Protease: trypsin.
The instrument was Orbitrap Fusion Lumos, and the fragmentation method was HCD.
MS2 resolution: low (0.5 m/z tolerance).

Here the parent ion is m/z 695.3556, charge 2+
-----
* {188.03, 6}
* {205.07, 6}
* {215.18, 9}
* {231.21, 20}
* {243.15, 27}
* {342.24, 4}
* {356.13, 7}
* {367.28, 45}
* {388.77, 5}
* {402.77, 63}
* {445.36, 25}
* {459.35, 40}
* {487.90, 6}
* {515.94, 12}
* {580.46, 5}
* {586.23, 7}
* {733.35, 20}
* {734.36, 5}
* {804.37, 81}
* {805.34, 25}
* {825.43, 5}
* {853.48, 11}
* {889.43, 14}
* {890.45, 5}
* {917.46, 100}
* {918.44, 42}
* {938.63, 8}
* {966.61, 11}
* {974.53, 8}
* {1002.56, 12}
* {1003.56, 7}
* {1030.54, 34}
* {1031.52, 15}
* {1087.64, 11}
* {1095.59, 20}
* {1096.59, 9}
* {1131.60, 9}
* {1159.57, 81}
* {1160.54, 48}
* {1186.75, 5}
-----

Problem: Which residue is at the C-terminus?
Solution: Valine [V].

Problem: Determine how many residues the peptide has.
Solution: The peptide is 13 residues long.

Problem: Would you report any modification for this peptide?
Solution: Yes. Reportable: oxidation on M7.

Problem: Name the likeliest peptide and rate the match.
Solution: RGDGAEM[+15.9949]AIIELV
Conf.: 98%

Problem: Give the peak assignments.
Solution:
231.21 y2
342.24 y3-H2O
367.28 b7 2+
402.77 b8 2+
459.35 b9 2+
515.94 b10 2+
580.46 b11 2+
586.23 b6
733.35 b7
734.36 b7 13C
804.37 b8 or y7
889.43 a9
917.46 b9
918.44 b9 13C
1002.56 a10
1030.54 b10
1031.52 b10 13C
1131.60 a11
1159.57 b11
1160.54 b11 13C